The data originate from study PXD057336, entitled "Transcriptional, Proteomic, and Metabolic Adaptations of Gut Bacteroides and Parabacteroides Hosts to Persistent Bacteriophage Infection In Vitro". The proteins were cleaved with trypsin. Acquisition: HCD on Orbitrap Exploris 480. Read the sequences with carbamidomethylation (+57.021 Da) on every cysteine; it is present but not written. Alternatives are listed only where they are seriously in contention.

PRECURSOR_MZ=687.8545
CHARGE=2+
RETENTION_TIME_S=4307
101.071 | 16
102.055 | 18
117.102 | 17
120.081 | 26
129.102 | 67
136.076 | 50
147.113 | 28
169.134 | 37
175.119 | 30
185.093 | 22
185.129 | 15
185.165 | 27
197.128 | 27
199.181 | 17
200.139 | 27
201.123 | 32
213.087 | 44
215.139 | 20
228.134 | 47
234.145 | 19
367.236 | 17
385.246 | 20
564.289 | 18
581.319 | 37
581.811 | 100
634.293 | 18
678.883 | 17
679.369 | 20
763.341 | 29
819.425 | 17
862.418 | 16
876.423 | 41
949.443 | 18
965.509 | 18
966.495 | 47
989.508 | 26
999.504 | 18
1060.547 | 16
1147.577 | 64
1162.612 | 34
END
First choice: VQSALLEAMQER (prob. 99%)
Mods: none | Molecular formula: C57H99N17O20S | Theoretical neutral mass: 1373.6973 Da | Precursor error: -2.1 ppm | Bond coverage: 7 of 11 | Residues whose order the peaks leave open: V1-Q2, A8-E11
Interpreted peaks:
y1 175.119
y5 634.293
y6 763.341
y7 876.423
y8 989.508
y9 1060.547
y10 1147.577
b2 228.134
a2 200.139
internal SALL 385.246
imm Q 101.071
imm E 102.055